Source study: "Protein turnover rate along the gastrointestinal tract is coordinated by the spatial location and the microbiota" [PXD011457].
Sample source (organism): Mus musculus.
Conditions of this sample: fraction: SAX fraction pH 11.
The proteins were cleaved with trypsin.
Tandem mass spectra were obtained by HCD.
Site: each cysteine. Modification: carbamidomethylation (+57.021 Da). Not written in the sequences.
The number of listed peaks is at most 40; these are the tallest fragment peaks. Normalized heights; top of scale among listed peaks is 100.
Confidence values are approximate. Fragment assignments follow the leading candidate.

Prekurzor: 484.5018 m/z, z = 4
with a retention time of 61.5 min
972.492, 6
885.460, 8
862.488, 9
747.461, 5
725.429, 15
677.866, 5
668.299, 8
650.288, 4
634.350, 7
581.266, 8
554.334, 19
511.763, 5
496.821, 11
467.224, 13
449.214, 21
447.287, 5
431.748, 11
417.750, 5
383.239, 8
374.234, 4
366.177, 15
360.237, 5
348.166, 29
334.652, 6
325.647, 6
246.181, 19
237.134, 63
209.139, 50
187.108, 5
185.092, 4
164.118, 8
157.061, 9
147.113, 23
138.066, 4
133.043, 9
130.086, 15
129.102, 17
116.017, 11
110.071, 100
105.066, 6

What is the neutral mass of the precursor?
Applying (m/z − 1.00728) × 4 yields 1933.978 Da.

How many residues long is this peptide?
The peptide has 16 residues.

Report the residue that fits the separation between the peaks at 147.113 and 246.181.
The difference is 99.068, which corresponds to valine (V), residue mass 99.068.

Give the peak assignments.
Imm-H = 110.071, y1-H2O = 129.102, y1-NH3 = 130.086, Imm-C(cam) = 133.043, y1 = 147.113, a2 = 209.139, b2 = 237.134, y2 = 246.181, b6-H2O++ = 325.647, b6++ = 334.652, b3-H2O = 348.166, b3 = 366.177, y3 = 383.239, y7++ = 447.287, b4-H2O = 449.214, b4 = 467.224, y8++ = 496.821, y9++ = 554.334, b5 = 581.266, y10++ = 634.350, b6-H2O = 650.288, b6 = 668.299, y11++ = 677.866

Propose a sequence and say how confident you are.
HVETNSCDVQRLLHVK, probability 0.99

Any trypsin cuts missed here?
1, located after R11.